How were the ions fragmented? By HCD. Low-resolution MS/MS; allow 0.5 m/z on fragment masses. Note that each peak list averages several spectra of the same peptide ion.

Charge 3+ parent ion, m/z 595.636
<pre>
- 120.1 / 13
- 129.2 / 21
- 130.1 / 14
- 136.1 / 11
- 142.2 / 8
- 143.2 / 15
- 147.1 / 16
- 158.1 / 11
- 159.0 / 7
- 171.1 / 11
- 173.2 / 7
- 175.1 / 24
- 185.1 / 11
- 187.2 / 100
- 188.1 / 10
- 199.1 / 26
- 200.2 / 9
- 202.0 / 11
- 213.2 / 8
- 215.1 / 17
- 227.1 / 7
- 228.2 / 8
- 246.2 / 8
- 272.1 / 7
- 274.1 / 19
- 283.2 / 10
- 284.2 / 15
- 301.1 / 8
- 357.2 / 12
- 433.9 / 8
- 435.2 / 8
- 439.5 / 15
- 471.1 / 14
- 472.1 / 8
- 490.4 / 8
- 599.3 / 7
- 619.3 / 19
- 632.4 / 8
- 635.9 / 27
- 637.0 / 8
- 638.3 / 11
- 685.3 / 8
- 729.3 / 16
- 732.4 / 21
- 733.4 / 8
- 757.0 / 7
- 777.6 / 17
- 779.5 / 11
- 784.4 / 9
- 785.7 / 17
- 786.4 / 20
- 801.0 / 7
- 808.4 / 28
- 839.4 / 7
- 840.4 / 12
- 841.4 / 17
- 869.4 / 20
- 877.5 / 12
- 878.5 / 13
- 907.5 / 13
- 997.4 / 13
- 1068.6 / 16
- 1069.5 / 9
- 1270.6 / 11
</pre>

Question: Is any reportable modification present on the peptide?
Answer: Yes, it bears oxidation on W6.

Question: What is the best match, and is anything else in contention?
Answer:
* TLNSVW(ox)AQHLSEEVR, 99%

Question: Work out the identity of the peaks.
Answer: 175.1 y1 | 187.2 a2 | 215.1 b2 | 274.1 y2 | 301.1 a3 | 357.2 y9+++ | 435.2 y7++ | 490.4 y8-H2O++ | 619.3 y5 | 635.9 y10++ | 685.3 y11++ | 729.3 y12++ | 732.4 y6 | 733.4 y6 M+1 | 786.4 y13++ | 869.4 y7 | 997.4 y8 | 1068.6 y9 | 1069.5 y9 M+1 | 1270.6 y10

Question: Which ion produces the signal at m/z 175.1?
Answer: Peak m/z 175.1 -> y1: the last residue (R), charge 1+.

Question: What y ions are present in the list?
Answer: y1, y2, y5, y6, y7, y8, y9, y10, y11, y12 and y13.

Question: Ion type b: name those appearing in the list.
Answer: b2.

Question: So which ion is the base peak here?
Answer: At m/z 187.2: a2, corresponding to the first 2 residues (TL), charge 1+, minus CO.